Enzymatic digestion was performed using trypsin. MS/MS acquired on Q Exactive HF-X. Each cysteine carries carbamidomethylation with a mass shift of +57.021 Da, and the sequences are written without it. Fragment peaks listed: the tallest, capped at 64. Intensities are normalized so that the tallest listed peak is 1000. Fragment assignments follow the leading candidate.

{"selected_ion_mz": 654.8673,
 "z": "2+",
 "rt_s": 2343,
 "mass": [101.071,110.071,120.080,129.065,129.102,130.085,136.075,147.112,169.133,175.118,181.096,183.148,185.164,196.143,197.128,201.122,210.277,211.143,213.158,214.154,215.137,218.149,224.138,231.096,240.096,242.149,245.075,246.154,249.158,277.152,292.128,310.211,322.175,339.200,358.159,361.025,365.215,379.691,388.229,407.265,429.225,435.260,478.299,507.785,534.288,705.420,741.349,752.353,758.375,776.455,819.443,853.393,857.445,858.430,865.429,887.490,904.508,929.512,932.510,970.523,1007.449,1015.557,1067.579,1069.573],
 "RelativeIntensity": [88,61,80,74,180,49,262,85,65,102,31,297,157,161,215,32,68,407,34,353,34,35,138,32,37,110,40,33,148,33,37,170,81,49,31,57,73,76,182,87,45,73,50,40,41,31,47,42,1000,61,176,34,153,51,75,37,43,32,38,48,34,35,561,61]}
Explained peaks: 758.375 -> y8, 1067.579 -> y11, 211.143 -> internal LP, 214.154 -> a2, 183.148 -> internal LP-CO, 197.128 -> internal VP, 388.229 -> y4, 310.211 -> internal PIV, 185.164 -> internal IV-CO, 857.445 -> y9, 224.138 -> b2-H2O, 242.149 -> b2, 175.118 -> y1, 101.071 -> a1, 407.265 -> internal PIVP, 322.175 -> b3-NH3, 379.691 -> y8(2+), 435.260 -> b4-NH3, 169.133 -> internal VP-CO, 339.200 -> b3, 970.523 -> y10, 741.349 -> y8-NH3, 429.225 -> y9(2+), 534.288 -> y11(2+), 213.158 -> internal IV, 705.420 -> b7
Suggested sequence: QLPIVPGTDGVGR
Chance of being right: 99%
Mods: none | Formula: C57H97N17O18 | Calculated monoisotopic mass: 1307.7197 Da | Intensity explained: 65% | Residues the ladder does not order: Q1-L2, P6-G7, T8-D9, G10-G12